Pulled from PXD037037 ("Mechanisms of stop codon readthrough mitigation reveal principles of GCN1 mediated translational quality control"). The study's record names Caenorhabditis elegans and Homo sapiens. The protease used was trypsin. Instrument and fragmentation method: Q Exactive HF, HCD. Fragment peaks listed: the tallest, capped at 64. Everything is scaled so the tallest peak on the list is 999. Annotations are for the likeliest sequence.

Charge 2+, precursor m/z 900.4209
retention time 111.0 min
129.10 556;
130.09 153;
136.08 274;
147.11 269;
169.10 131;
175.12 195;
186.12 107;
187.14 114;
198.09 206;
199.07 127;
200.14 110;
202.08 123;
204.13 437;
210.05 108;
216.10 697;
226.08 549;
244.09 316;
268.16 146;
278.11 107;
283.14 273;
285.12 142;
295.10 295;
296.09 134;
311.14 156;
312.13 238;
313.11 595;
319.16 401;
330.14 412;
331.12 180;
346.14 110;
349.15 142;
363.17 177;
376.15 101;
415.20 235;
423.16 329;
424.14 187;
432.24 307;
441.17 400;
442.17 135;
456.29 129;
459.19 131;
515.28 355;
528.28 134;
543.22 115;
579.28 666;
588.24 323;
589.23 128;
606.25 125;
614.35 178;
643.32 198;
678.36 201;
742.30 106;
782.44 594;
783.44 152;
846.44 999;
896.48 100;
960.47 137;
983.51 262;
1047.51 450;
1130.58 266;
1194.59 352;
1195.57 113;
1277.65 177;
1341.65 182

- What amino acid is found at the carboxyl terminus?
  Lysine, written K.

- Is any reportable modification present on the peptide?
  Reportable modification: yes; oxidation on M12 and deamidation on N14.

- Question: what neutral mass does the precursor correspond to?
  Multiplying (m/z − 1.00728) by 2 gives a neutral mass of 1798.827 Da.

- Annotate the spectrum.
  - 147.11: y1+ +K
- 204.13: y2+ +G
- 319.16: y3+ +N[Deamidated]
- 432.24: y4+ +I
- 579.28: y5+ +M[Oxidation]
- 678.36: y6+ +V
- 846.44: y8+ +PA
- 960.47: y9+ +N
- 1047.51: y10+ +S
- 1194.59: y11+ +F
- 1341.65: y12+ +F
- 244.09: b2+ +EN
- 331.12: b3+ +S
- 459.19: b4+ +Q
- 606.25: b5+ +F
- 129.10: y1-H2O+
- 130.09: y1-NH3+
- 186.12: y2-H2O+
- 515.28: y5-CH4SO+
- 614.35: y6-CH4SO+
- 782.44: y8-CH4SO+
- 415.20: y8-NH3++
- 896.48: y9-CH4SO+
- 983.51: y10-CH4SO+
- 1130.58: y11-CH4SO+
- 1277.65: y12-CH4SO+
- 226.08: b2-H2O+
- 313.11: b3-H2O+
- 441.17: b4-H2O+
- 588.24: b5-H2O+
- 589.23: b5-NH3+
- 216.10: a2+
- 169.10: int PA
- 202.08: int NS
- 268.16: int PAV
- 283.14: int NPA
- 312.13: int NSQ-H2O
- 330.14: int NSQ
- 349.15: int FSN
- 363.17: int SQF
- 376.15: int M[Oxidation]IN[Deamidated]
- 528.28: int PAVM[Oxidation]I

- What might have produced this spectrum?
  ENSQFFSNPAVM[Oxidation]IN[Deamidated]GK
Certainty: almost certain
Other possibilities: -

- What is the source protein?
  CUB_2 domain-containing protein (B0024.4, Q17420, Caenorhabditis elegans), residues 189 to 204.

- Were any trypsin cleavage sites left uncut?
  No missed sites.

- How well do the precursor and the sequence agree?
  Expected m/z 900.4171; deviation +4.2 ppm.